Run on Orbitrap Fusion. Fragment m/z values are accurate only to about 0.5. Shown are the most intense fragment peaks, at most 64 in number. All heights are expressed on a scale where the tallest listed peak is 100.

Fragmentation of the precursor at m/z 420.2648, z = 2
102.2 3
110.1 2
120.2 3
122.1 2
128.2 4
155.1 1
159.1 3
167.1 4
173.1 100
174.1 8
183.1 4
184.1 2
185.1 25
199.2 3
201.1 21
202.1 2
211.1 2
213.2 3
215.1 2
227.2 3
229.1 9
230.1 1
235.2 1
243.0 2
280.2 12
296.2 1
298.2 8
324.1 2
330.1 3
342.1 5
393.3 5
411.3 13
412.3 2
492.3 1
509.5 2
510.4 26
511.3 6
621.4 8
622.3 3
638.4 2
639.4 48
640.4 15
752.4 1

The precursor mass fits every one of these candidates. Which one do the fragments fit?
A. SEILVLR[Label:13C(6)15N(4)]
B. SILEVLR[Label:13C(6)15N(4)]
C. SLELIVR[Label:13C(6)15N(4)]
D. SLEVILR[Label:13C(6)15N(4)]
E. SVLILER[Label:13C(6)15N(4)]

It is D, SLEVILR[Label:13C(6)15N(4)].

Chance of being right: 99%
Annotation: 167.1 y1-H2O, 173.1 a2, 183.1 b2-H2O, 185.1 y1, 201.1 b2, 280.2 y2-H2O, 298.2 y2, 330.1 b3, 393.3 y3-H2O, 510.4 y4, 511.3 y4 isotope, 621.4 y5-H2O, 638.4 b6-NH3, 639.4 y5, 640.4 y5 isotope